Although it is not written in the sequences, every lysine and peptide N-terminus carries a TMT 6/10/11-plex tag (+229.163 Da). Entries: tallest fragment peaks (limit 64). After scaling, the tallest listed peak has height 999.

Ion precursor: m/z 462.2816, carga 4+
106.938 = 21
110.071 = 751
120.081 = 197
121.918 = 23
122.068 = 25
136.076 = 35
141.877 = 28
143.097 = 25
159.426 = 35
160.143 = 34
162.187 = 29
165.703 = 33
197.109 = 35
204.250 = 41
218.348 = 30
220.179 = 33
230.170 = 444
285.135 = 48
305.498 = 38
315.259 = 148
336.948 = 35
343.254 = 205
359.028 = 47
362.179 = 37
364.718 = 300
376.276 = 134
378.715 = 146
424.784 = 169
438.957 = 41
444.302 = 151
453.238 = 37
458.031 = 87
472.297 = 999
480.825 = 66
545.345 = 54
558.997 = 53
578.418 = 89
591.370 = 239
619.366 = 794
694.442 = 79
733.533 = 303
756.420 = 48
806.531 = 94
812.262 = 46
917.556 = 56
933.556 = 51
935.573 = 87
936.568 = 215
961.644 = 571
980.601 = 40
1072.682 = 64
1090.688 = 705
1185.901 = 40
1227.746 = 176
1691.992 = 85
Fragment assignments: 110.071 [Imm-H] | 120.081 [Imm-F] | 230.170 [whole tag] | 285.135 [internal FH] | 315.259 [a(1)] | 343.254 [b(1)] | 376.276 [y(1)] | 378.715 [b(4)++] | 424.784 [y(3)++] | 444.302 [a(2)] | 472.297 [b(2)] | 591.370 [a(3)] | 619.366 [b(3)] | 733.533 [y(2)] | 756.420 [b(4)] | 961.644 [y(4)] | 1072.682 [y(5)-H2O] | 1090.688 [y(5)] | 1227.746 [y(6)]
Sequences that fit:
  IEFHELDKK (confidence 0.99)
Mods: only the fixed ones; Monoisotopic mass: 1845.0969 Da; Error: +0.2 ppm; Intensity explained: 75%; Taxon: Canis lupus; Neutral mass: 1845.097 Da

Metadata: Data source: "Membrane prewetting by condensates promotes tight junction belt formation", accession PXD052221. The origin of the sample is Canis lupus familiaris. Sample conditions: strain: MDCK-II. Proteolytic enzyme: trypsin. Acquired on Orbitrap Fusion Lumos.